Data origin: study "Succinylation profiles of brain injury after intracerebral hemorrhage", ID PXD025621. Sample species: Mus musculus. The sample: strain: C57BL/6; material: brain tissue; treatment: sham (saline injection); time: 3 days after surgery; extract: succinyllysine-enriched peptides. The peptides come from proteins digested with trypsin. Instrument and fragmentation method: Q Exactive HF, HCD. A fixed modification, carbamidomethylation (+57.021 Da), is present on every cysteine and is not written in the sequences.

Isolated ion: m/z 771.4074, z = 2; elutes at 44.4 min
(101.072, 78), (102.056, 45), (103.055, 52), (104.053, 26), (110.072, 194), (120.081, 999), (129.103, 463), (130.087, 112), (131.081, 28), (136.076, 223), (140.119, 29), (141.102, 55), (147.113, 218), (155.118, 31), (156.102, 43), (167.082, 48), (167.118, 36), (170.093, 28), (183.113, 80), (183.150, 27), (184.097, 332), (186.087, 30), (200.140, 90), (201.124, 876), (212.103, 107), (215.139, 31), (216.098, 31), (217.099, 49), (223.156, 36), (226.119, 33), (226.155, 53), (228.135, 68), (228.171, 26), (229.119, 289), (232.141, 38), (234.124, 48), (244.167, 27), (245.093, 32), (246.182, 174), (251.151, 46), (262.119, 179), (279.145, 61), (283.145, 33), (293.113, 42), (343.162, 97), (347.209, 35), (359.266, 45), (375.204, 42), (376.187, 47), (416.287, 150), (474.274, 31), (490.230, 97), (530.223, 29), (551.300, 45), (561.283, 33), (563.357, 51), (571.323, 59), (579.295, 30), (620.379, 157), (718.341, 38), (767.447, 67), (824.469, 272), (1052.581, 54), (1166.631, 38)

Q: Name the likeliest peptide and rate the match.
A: DIFNK[Succinyl]GFGFGLVK
Match probability: 99%
Other contenders: nothing close

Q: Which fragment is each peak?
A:
120.081 immonium F
201.124 a2
129.103 y1-H2O
229.119 b2
824.469 y8
147.113 y1
262.119 FN internal
246.182 y2
620.379 y6
416.287 y4
130.087 y1-NH3
343.162 NK[Succinyl] internal
490.230 b4
767.447 y7
1052.581 y9
563.357 y5
234.124 FN-CO internal
376.187 b3
359.266 y3
375.204 IFN internal
1166.631 y10
718.341 b5
228.171 y2-H2O

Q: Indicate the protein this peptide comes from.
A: Non-selective voltage-gated ion channel VDAC2 (Vdac2, Q60930), residues 28 to 40.

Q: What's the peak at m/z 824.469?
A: At m/z 824.469: y8, corresponding to the last 8 residues (GFGFGLVK), charge 1+.

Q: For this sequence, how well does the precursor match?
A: Using the theoretical m/z of 771.4036, one obtains an error of +5.0 ppm.